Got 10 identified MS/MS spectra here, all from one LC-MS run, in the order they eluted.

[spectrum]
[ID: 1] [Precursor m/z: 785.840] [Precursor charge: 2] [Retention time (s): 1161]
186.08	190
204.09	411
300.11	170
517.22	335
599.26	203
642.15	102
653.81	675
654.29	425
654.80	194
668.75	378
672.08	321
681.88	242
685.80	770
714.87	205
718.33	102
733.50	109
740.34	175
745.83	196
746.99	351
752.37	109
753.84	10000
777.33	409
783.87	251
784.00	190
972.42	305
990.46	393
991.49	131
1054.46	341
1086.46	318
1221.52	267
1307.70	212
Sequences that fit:
1. AEC[Carbamidomethyl]RPAASENYM[Oxidation]R | 0.90
Marked peaks: y4 (599.26); y9 (1054.46); y11(2+) (685.80); b4 (517.22); b9 (972.42); b10 (1086.46); y9-CH4SO (990.46); y11-CH4SO(2+) (653.81); precursor-CH4SO(2+) (753.84); precursor-NH3(2+) (777.33)

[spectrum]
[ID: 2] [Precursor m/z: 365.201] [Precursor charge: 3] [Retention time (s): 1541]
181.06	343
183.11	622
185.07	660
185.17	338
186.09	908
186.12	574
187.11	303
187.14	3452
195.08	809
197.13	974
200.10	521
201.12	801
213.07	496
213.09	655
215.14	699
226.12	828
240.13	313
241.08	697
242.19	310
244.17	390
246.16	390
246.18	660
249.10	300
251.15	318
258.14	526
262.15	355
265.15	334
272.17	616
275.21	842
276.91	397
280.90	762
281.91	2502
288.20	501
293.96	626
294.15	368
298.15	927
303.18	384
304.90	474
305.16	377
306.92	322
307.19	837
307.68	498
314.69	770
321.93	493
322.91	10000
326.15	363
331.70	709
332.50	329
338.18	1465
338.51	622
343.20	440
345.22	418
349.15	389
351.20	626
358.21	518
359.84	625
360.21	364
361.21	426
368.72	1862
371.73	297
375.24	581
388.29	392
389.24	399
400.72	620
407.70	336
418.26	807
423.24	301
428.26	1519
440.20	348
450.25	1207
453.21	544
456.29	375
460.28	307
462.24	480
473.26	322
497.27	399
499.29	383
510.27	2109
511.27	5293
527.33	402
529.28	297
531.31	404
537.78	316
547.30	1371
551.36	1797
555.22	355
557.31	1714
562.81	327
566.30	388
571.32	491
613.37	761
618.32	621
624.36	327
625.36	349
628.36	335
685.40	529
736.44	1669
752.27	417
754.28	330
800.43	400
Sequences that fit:
1. EEVGQYLKK | 0.90
Marked peaks: y2 (275.21); y3 (388.29); y4 (551.36); y6 (736.44); y6(2+) (368.72); y7(2+) (418.26); y5-NH3(2+) (331.70); y6-NH3(2+) (360.21); b2-H2O (241.08); precursor(2+) (547.30)

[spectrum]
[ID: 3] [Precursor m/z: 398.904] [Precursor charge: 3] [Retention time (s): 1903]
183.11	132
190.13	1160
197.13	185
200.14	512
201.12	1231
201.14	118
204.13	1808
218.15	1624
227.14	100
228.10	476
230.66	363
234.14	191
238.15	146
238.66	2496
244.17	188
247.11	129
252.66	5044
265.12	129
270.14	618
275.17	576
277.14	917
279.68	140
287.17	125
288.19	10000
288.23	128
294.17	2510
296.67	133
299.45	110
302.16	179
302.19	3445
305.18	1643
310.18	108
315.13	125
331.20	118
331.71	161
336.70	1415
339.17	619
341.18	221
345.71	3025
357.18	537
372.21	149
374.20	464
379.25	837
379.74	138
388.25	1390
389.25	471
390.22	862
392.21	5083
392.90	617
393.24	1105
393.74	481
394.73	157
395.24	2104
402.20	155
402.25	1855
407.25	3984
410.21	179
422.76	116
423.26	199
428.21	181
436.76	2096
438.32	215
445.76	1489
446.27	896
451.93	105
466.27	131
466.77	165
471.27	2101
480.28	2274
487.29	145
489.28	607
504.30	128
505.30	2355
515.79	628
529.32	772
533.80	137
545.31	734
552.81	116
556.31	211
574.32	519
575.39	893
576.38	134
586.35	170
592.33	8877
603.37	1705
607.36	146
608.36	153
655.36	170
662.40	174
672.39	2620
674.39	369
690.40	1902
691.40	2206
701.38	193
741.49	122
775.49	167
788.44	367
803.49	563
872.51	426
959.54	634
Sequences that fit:
1. HRLPVSLSSAK | 0.99
Marked peaks: y2 (218.15); y3 (305.18); y4 (392.21); y5 (505.30); y6 (592.33); y6(2+) (296.67); y7 (691.40); y8 (788.44); y8(2+) (394.73); y10(2+) (529.32); b2 (294.17); b3 (407.25); b3(2+) (204.13); b4 (504.30); b4(2+) (252.66); b5 (603.37); b5(2+) (302.19); b6 (690.40); b6(2+) (345.71); b7 (803.49); b7(2+) (402.25); b8(2+) (445.76); b9(2+) (489.28); y2-H2O (200.14); y2-NH3 (201.12); y3-H2O (287.17); y4-H2O (374.20); y6-H2O (574.32); b2-NH3 (277.14); b3-NH3 (390.22); b5-NH3 (586.35); b6-H2O (672.39); b6-H2O(2+) (336.70); b8-H2O (872.51); b8-H2O(2+) (436.76); b9-H2O (959.54); b9-H2O(2+) (480.28); b10-H2O(2+) (515.79); a7 (775.49); precursor-H2O(3+) (392.90); internal PV (197.13)

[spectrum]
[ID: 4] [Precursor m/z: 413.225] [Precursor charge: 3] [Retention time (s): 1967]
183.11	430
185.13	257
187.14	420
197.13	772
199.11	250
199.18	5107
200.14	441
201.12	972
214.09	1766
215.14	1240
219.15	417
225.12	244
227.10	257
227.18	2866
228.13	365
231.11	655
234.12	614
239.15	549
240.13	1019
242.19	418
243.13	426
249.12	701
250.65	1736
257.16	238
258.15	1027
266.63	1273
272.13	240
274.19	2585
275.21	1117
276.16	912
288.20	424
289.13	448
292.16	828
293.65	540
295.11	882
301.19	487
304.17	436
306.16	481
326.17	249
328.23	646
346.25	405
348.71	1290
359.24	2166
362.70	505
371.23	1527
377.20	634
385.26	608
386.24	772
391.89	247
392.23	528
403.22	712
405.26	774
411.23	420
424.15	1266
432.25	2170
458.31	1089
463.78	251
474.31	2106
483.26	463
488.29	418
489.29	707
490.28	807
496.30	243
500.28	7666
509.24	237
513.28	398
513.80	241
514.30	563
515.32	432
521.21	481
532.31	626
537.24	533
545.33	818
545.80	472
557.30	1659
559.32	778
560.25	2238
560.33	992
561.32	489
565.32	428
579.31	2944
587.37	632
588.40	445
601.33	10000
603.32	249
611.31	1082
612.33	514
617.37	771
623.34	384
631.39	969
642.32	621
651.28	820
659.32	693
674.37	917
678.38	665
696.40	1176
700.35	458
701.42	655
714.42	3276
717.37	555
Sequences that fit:
1. FM[Oxidation]ELNLAQKK | 0.90
Marked peaks: y2 (275.21); y4 (474.31); y6 (701.42); y9(2+) (545.80); b2 (295.11); b3 (424.15); b4 (537.24); b5 (651.28); y3-H2O (385.26); y3-NH3 (386.24); y8-NH3(2+) (463.78); y9-CH4SO(2+) (513.80); b2-CH4SO (231.11); a4 (509.24); precursor-CH4SO(3+) (391.89)
Further peaks fit a co-eluting peptide: C[Carbamidomethyl]KDGVVFGVEK, 3+, precursor 413.21. Ions: y2 (276.16); b2 (289.13); y4 (432.25); b5 (560.25); y5 (579.31); b6 (659.32); y6 (678.38)

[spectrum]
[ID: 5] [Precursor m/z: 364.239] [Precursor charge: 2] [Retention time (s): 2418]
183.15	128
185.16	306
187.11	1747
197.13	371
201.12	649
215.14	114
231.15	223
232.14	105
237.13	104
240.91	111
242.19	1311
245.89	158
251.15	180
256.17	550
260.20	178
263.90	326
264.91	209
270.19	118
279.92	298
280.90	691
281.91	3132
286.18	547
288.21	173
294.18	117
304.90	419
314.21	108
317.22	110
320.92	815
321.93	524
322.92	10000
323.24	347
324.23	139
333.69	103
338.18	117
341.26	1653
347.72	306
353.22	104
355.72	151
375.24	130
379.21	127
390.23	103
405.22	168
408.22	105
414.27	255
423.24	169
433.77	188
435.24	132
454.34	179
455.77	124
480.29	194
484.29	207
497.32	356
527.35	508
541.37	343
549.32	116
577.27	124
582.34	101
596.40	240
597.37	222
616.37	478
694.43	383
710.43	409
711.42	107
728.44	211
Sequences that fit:
1. SLLKVPA | 0.90
Marked peaks: y2 (187.11); y3 (286.18); y4 (414.27); y5 (527.35); b2 (201.12); b3 (314.21); b5 (541.37)

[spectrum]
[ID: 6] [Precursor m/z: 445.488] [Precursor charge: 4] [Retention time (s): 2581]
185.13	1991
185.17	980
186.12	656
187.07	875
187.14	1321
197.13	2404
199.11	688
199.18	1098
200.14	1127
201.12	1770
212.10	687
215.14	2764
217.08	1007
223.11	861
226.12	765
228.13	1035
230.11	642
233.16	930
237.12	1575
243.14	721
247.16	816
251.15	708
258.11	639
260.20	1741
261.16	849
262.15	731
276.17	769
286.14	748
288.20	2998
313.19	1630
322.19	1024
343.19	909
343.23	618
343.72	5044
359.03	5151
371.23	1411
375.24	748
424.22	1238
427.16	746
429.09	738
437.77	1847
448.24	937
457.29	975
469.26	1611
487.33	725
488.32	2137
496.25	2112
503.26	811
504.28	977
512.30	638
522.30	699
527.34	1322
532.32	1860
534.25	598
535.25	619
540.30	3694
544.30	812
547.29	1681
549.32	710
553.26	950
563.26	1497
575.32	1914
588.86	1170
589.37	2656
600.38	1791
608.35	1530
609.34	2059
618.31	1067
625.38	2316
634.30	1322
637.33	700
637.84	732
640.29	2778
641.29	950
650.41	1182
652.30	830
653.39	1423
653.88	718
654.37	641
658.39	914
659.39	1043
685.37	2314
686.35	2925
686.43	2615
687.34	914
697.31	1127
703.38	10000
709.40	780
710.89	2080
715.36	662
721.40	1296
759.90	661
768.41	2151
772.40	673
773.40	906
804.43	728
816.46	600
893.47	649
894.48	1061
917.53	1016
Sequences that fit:
1. ATADDELSFKRGDILK | 0.90
Marked peaks: y2 (260.20); y3(2+) (187.14); y9(2+) (532.32); y10(2+) (588.86); y12(2+) (710.89); y13(2+) (768.41); b3-H2O (226.12)

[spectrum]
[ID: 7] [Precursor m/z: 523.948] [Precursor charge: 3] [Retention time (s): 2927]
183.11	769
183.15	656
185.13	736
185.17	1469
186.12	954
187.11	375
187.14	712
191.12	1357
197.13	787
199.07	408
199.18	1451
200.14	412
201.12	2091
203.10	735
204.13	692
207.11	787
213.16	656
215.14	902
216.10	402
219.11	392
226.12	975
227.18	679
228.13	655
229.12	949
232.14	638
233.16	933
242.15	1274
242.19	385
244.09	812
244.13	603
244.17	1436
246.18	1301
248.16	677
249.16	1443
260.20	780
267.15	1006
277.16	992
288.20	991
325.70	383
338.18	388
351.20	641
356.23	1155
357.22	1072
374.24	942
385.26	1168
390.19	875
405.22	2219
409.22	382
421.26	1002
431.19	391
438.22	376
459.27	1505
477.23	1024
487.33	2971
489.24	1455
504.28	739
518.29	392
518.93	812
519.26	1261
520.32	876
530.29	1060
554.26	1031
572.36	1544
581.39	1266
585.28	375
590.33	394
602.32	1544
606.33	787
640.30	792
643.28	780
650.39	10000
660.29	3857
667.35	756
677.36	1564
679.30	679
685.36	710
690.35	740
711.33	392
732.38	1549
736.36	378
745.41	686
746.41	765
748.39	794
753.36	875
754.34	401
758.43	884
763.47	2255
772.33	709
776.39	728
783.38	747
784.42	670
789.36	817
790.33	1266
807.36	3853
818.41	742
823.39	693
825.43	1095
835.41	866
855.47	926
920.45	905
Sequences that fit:
1. GADKSSNFLYLQVK | 0.99
Marked peaks: y2 (246.18); y3 (374.24); y4 (487.33); y4(2+) (244.17); y5 (650.39); y5(2+) (325.70); y6 (763.47); b3 (244.09); b7 (660.29); b8 (807.36); b9 (920.45); y3-H2O (356.23); y3-NH3 (357.22); y8-NH3(2+) (504.28); y13-NH3(2+) (748.39); b8-H2O (789.36); a3 (216.10); internal YLQ (405.22)

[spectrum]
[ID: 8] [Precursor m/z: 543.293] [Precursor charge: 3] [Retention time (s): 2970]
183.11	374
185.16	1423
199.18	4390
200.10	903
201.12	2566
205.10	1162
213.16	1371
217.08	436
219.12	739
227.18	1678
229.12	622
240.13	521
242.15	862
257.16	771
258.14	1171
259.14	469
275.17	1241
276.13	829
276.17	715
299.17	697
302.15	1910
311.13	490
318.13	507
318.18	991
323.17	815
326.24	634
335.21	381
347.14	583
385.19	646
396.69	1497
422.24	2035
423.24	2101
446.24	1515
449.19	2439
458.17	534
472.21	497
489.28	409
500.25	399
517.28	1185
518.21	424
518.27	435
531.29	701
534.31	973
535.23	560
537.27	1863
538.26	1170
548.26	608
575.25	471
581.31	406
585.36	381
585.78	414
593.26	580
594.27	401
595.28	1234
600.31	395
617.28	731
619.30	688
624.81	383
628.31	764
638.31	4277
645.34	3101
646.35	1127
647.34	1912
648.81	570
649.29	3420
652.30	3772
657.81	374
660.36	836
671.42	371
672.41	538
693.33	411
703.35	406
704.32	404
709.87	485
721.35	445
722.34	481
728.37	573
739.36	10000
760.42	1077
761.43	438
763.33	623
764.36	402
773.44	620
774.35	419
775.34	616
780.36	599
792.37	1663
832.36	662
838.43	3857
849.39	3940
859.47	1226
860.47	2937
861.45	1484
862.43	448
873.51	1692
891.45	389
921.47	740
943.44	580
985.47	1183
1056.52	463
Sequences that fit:
1. LVILFSYM[Oxidation]AGPLC[Carbamidomethyl]K | 0.90
Marked peaks: y4 (517.28); y4(2+) (259.14); y6 (645.34); y6(2+) (323.17); y7 (792.37); y7(2+) (396.69); b2 (213.16); b3 (326.24); y4-NH3 (500.25); y6-NH3 (628.31); y7-CH4SO (728.37); y7-NH3 (775.34); a2 (185.16)
Further peaks fit a co-eluting peptide: FGIQAQM[Oxidation]VTTDFQK, 3+, precursor 543.94. Ions: b2 (205.10); y2 (275.17); b3 (318.18); y3 (422.24); b4 (446.24); y4 (537.27); y5 (638.31); y6 (739.36); y7 (838.43); y8 (985.47)

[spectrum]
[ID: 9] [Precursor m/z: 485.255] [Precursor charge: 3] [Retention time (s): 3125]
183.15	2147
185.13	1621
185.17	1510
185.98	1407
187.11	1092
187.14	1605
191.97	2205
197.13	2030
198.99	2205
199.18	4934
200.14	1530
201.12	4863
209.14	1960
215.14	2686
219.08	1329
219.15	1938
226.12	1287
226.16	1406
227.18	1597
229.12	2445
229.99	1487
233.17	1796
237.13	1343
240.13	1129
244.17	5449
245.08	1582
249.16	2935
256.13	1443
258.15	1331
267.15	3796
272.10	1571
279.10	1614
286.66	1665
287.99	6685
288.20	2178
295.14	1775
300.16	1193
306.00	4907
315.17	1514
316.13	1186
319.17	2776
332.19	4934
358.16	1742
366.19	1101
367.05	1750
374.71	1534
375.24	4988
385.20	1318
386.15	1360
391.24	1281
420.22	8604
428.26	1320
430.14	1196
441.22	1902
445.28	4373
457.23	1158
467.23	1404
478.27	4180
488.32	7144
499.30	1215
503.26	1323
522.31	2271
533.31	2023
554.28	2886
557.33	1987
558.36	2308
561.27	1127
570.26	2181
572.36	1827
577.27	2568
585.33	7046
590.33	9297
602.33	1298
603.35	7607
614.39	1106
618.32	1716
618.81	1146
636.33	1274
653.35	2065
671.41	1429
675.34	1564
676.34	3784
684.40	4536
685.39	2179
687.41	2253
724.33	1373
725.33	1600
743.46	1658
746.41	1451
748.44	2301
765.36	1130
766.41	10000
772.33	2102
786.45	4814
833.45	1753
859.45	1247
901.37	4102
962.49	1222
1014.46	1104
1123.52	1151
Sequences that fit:
1. VATYWSGVGLTGSR | 0.90
Marked peaks: y3 (319.17); y4 (420.22); y5 (533.31); y6 (590.33); y8 (746.41); y9 (833.45); b7 (765.36); y6-H2O(2+) (286.66); a3 (244.17)

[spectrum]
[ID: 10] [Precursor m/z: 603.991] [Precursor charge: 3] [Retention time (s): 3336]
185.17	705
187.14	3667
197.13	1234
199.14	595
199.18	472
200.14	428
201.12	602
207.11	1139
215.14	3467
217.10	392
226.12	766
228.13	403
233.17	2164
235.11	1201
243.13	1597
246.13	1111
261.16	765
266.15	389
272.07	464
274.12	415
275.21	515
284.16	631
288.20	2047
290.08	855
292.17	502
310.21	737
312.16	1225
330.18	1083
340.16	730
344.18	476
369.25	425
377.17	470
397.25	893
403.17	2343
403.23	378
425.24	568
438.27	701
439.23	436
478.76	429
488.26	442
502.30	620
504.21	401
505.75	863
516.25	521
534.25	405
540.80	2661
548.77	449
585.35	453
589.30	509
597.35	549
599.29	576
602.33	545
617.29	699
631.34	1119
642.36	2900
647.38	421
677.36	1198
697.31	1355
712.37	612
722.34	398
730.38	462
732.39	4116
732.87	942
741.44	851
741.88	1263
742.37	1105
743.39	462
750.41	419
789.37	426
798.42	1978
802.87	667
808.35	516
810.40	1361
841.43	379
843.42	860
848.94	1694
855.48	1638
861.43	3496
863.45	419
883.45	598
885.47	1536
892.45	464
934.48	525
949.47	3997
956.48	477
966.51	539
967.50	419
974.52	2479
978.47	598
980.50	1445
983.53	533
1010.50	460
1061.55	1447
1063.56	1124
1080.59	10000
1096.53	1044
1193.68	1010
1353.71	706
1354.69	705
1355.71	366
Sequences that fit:
1. ITLEC[Carbamidomethyl]LPQNVGFYKK | 0.99
Marked peaks: y2 (275.21); y3 (438.27); y4 (585.35); y5 (642.36); y6 (741.44); y7 (855.48); y8 (983.53); y9 (1080.59); y9(2+) (540.80); y10 (1193.68); y10(2+) (597.35); y11 (1353.71); y11(2+) (677.36); y12(2+) (741.88); y13(2+) (798.42); y14(2+) (848.94); b2 (215.14); b5 (617.29); b6 (730.38); y8-NH3 (966.51); y9-NH3 (1063.56); y12-H2O(2+) (732.87); b2-H2O (197.13); b3-H2O (310.21); b5-H2O (599.29); b6-H2O (712.37); b12-H2O (1354.69); a2 (187.14); a5 (589.30); internal PQN (340.16); internal TLE (344.18); internal LEC[Carbamidomethyl] (403.17); internal PQNV (439.23); internal TLEC[Carbamidomethyl] (504.21); internal LEC[Carbamidomethyl]L (516.25)

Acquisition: Sampled organism(s): Homo sapiens. Conditions of this sample: health: colorectal cancer. The peptides result from digestion with trypsin. Measured on Q Exactive (HCD).